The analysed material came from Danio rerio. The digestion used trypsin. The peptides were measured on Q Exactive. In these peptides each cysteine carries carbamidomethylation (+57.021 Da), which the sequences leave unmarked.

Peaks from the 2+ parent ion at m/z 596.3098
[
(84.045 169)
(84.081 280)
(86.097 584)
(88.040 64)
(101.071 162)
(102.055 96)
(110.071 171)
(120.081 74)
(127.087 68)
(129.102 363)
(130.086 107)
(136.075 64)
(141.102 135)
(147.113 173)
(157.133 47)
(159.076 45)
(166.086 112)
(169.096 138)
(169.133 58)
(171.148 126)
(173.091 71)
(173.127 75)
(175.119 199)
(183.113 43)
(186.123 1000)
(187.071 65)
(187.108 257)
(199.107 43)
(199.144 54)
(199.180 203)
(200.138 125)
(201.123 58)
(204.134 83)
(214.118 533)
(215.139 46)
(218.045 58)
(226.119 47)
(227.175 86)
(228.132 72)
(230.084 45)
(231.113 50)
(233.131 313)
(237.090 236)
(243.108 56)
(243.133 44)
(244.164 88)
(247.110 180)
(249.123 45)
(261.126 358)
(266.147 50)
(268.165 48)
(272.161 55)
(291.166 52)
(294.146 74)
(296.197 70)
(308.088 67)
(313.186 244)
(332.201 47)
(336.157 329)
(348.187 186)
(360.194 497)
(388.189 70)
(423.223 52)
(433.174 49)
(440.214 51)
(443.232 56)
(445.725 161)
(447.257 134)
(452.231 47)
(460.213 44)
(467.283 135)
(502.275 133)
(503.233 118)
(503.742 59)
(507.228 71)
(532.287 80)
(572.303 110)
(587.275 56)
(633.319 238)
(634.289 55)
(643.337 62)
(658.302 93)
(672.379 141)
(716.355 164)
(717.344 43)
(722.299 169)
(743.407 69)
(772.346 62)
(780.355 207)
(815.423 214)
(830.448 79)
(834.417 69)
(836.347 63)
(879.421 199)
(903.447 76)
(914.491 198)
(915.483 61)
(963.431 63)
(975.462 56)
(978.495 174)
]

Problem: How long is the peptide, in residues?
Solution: The peptide has 12 residues.

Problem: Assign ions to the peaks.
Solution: 147.113 is y1 +K, 204.134 is y2 +G, 291.166 is y3 +S, 348.187 is y4 +G, 447.257 is y5 +V, 633.319 is y7 +GE, 780.355 is y8 +M(ox), 879.421 is y9 +V, 440.214 is y9++, 978.495 is y10 +V, 214.118 is b2 +NV, 313.186 is b3 +V, 129.102 is y1-H2O, 130.086 is y1-NH3, 187.108 is y2-NH3, 716.355 is y8-CH4SO, 815.423 is y9-CH4SO, 914.491 is y10-CH4SO, 186.123 is a2, 433.174 is internal VM(ox)GE, 84.045 is immonium E-H2O, 84.081 is immonium K-NH3, 102.055 is immonium E

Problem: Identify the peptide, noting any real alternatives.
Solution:
1. NVVVM(ox)GEVGSGK	strong

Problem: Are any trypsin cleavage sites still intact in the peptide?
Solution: None.

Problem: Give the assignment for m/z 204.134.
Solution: The identity of the m/z 204.134 peak is y2: the last 2 residues (GK), charge 1+.

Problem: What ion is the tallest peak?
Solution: The annotation at m/z 186.123 is a2, which stands for the first 2 residues (NV), charge 1+, minus CO.

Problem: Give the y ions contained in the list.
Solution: y1, y2, y3, y4, y5, y7, y8, y9 and y10.